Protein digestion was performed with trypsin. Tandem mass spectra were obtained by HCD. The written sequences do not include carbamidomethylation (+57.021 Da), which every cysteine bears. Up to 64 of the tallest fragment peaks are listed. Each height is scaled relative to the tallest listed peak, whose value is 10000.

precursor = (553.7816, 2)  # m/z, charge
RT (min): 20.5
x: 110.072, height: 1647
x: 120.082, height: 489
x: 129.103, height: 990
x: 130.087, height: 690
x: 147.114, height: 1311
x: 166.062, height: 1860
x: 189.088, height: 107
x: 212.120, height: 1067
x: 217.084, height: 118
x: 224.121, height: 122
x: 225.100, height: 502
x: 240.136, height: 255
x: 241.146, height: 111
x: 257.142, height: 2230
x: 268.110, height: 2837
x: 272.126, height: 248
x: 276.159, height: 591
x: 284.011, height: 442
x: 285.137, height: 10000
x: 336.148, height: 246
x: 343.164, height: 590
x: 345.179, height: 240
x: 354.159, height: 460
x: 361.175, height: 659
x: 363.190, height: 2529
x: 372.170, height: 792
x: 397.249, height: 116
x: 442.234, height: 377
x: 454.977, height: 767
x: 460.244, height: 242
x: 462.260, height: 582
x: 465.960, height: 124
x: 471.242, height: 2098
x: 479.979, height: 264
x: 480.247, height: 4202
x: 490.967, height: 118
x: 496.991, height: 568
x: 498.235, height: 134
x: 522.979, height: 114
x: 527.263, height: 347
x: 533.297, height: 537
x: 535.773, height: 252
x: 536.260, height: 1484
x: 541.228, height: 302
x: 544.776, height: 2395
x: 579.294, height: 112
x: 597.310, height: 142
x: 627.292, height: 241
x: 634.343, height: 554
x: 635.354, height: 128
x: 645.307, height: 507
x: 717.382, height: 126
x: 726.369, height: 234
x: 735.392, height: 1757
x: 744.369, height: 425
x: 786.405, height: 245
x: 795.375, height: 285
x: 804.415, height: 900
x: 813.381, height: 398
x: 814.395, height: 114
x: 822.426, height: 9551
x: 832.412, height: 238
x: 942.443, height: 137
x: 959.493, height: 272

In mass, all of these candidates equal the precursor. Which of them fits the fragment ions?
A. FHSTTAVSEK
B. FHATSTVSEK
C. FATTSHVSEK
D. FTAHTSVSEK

A.

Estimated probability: 99%
Peak assignments:
147.11,y1
276.16,y2
363.19,y3
462.26,y4
533.30,y5
634.34,y6
735.39,y7
822.43,y8
959.49,y9
480.25,y9^2
285.14,b2
372.17,b3
645.31,b6
744.37,b7
129.10,y1-H2O
130.09,y1-NH3
345.18,y3-H2O
717.38,y7-H2O
804.42,y8-H2O
471.24,y9-H2O^2
354.16,b3-H2O
627.29,b6-H2O
726.37,b7-H2O
942.44,b9-H2O
257.14,a2
544.78,precursor-H2O^2
189.09,int. ST
217.08,int. SE
225.10,int. HS
361.18,int. STTA
110.07,imm(H)
120.08,imm(F)